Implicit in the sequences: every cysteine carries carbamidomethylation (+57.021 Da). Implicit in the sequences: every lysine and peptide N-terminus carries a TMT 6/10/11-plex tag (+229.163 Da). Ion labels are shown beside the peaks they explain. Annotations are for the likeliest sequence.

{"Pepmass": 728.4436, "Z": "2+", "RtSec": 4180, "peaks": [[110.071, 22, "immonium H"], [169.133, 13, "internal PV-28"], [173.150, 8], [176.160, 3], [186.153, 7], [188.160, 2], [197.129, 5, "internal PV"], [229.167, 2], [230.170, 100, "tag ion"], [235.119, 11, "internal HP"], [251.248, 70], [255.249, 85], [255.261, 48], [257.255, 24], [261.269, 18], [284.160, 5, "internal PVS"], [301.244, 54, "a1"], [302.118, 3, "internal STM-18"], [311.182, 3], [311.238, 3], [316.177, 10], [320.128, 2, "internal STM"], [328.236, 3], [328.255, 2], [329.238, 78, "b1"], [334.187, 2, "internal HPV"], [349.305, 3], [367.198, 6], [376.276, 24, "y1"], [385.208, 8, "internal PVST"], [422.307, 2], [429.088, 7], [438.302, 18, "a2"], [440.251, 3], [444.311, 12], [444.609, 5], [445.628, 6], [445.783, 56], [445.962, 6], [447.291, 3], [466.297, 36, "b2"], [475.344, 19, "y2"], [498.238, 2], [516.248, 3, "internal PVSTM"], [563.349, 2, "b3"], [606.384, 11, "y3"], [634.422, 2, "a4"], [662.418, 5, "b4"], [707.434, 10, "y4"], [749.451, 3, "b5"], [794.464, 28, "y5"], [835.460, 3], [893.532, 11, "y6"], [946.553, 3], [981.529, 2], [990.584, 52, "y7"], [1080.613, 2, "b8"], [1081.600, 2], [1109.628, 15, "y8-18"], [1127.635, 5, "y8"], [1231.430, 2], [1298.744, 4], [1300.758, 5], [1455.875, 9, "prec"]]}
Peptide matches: {"VHPVSTMVK": "99%"}
Mods: only the fixed ones
Formula: C60[13C]8H116N14[15N]2O16S
Calculated mass: 1454.8685 Da
Error: +2.8 ppm
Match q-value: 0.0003
Species: Cyprinodon variegatus
Neutral mass: 1454.873 Da
Order not fixed by the main ion series: none

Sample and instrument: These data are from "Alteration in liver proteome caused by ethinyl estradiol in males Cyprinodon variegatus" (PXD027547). Organism: Cyprinodon variegatus. Recorded for this sample: run type: fraction series; material: liver; sex: male; TMT mix: 5 ethinyl estradiol 100 ng/L pools and 5 solvent control (DMSO) pools; time: 7 days exposure. Protein cleavage by trypsin. Acquisition was done on LTQ Orbitrap Elite.